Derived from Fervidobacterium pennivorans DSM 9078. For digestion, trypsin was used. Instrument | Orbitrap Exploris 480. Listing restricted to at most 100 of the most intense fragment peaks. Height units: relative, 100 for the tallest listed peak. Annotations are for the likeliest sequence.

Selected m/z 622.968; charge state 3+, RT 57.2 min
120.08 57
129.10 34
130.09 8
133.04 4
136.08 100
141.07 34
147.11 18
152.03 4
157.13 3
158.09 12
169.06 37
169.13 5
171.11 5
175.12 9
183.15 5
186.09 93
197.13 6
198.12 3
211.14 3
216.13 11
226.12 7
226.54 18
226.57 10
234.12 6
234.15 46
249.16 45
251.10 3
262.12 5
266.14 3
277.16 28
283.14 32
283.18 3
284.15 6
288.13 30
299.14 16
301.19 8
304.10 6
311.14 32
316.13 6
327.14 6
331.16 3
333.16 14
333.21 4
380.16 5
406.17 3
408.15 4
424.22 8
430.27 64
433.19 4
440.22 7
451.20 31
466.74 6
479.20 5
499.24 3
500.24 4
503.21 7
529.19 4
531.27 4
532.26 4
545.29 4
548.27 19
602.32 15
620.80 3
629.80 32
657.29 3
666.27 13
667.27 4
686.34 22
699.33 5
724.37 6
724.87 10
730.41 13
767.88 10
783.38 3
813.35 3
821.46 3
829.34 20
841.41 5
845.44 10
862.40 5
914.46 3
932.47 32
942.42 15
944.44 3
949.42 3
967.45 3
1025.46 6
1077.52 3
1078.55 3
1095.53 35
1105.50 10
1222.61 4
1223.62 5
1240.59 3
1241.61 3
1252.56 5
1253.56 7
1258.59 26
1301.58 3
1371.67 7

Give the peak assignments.
| m/z | ion |
|---|---|
| 147.11 | y1 |
| 234.15 | y2 |
| 333.21 | y3 |
| 430.27 | y4 |
| 545.29 | y5 |
| 602.32 | y6 |
| 730.41 | y7 |
| 845.44 | y8 |
| 932.47 | y9 |
| 466.74 | y9^2 |
| 1095.53 | y10 |
| 548.27 | y10^2 |
| 1258.59 | y11 |
| 629.80 | y11^2 |
| 1371.67 | y12 |
| 686.34 | y12^2 |
| 767.88 | y13^2 |
| 841.41 | y14^2 |
| 186.09 | b2 |
| 333.16 | b3 |
| 129.10 | y1-18 |
| 130.09 | y1-17 |
| 216.13 | y2-18 |
| 914.46 | y9-18 |
| 1077.52 | y10-18 |
| 1240.59 | y11-18 |
| 620.80 | y11-18^2 |
| 169.06 | b2-17 |
| 316.13 | b3-17 |
| 479.20 | b4-17 |
| 158.09 | a2 |
| 169.13 | internal-PV-28 |
| 197.13 | internal-PV |
| 234.12 | internal-NF-28 |
| 249.16 | internal-YI-28 |
| 251.10 | internal-YS |
| 262.12 | internal-NF |
| 277.16 | internal-YI |
| 283.14 | internal-FY-28 |
| 299.14 | internal-YY-28 |
| 311.14 | internal-FY |
| 327.14 | internal-YY |
| 424.22 | internal-FYI |
| 440.22 | internal-YIY |
| 529.19 | internal-YYSD |
| 120.08 | imm. F |
| 136.08 | imm. Y |

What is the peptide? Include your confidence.
ANFYIYYSDKGDPVSK [99%]

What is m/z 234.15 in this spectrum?
m/z 234.15: y2, the last 2 residues (SK), charge 1+.

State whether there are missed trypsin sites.
1 found, after K10.

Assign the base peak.
m/z 136.08 = imm. Y; the immonium ion of tyrosine.